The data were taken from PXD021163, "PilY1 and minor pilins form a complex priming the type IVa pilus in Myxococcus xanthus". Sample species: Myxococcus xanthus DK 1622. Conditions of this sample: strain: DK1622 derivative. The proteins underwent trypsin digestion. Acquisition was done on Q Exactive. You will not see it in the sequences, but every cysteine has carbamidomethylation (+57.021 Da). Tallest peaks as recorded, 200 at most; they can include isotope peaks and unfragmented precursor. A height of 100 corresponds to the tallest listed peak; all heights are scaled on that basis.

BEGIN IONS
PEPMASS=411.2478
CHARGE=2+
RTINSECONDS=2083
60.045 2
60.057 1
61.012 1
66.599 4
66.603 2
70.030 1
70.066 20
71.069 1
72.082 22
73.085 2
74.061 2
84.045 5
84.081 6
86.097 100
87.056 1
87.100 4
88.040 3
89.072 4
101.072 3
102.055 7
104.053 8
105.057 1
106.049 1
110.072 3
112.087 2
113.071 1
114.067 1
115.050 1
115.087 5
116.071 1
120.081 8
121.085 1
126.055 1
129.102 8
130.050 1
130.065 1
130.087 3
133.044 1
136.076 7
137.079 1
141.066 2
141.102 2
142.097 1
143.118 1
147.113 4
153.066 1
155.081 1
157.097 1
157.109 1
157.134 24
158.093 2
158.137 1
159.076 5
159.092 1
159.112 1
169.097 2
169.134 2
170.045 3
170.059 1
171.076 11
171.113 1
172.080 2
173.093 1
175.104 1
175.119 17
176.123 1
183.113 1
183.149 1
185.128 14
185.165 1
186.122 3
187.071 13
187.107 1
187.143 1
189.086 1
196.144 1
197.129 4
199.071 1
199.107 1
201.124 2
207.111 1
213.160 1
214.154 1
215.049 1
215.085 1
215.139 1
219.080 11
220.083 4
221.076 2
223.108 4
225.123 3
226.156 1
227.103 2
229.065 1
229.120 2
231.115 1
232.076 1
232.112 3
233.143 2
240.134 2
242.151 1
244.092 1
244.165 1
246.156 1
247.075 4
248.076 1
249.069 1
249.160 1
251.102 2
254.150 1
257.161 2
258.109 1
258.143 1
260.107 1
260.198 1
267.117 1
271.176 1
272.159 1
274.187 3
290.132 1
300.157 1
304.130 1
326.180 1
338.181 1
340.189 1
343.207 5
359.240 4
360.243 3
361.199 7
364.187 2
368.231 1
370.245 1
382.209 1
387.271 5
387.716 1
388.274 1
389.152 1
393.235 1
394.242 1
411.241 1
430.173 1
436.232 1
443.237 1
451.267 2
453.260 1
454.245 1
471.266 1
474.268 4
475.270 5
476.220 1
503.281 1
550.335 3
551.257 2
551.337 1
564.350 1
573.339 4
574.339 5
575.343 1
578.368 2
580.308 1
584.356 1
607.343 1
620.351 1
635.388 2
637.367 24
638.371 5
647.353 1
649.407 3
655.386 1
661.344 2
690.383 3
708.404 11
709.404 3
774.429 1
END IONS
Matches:
  LASYLVR - 99%
Modified residues: none
Elemental formula: C38H64N10O10
Theoretical neutral mass: 820.4807 Da
Precursor mass error: +0.4 ppm
Matched intensity: 49%
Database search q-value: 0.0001
Labelled peaks:
| m/z | ion |
|---|---|
| 86.097 | immonium L/I |
| 637.367 | y5+ |
| 157.134 | a2+ |
| 72.082 | immonium V |
| 175.119 | y1+ |
| 185.128 | b2+ |
| 708.404 | y6+ |
| 136.076 | immonium Y |
| 387.271 | y3+ |
| 638.371 | y5+ M+1 |
| 159.076 | internal AS |
| 223.108 | internal SY-CO |
| 87.100 | immonium L/I M+1 |
| 550.335 | y4+ |
| 709.404 | y6+ M+1 |
| 274.187 | y2+ |
| 158.093 | y1-NH3+ |
| 251.102 | internal SY |
| 364.187 | internal SYL |
| 257.161 | y2-NH3+ |
| 60.045 | immonium S |
| 141.066 | internal AS-H2O |
| 112.087 | immonium R-NH3 |
| 73.085 | immonium V M+1 |
| 185.165 | internal LV-CO |
| 244.165 | a3+ |
| 254.150 | b3-H2O+ |
| 370.245 | y3-NH3+ |
| 176.123 | y1+ M+1 |
| 213.160 | internal LV |
| 551.337 | y4+ M+1 |
| 137.079 | immonium Y M+1 |
| 272.159 | b3+ |
| 157.109 | y1-H2O+ |
| 158.137 | a2+ M+1 |
| 388.274 | y3+ M+1 |